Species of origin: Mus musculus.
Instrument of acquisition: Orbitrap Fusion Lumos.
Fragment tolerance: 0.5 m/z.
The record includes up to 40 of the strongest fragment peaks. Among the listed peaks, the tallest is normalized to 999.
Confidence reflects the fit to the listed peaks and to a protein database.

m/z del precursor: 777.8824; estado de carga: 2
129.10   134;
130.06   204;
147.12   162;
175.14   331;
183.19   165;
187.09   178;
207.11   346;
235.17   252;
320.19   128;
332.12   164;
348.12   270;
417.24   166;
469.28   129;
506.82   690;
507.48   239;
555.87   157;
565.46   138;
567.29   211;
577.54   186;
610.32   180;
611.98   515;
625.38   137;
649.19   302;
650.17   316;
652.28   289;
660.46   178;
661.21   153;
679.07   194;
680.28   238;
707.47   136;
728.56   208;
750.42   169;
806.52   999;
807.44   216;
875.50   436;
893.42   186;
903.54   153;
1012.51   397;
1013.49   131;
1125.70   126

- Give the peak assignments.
  175.14 y1 +R; 610.32 y6; 806.52 y8 +PV; 555.87 y10++ +HS(ph); 661.21 y12++ +PL; 235.17 b2 +SF; 332.12 b3 +P; 875.50 y9-H3PO4; 1012.51 y10-H3PO4; 506.82 y10-H3PO4++; 1125.70 y11-H3PO4; 611.98 y12-H3PO4++; 207.11 a2; 417.24 a4; 807.44 y8 iso1; 1013.49 y10-H3PO4 iso1

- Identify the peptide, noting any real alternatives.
  SFPLHS(ph)PVAGVAHR (confidence 99%)

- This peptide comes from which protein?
  Neuralized-like protein 4 (Neurl4, Q5NCX5), residues 904 to 917.

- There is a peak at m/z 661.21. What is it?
  The ion observed at m/z 661.21 is y12++. It represents the last 12 residues (PLHSPVAGVAHR), charge 2+.

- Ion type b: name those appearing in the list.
  b2 and b3.

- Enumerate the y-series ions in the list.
  y1, y6, y8, y10 and y12.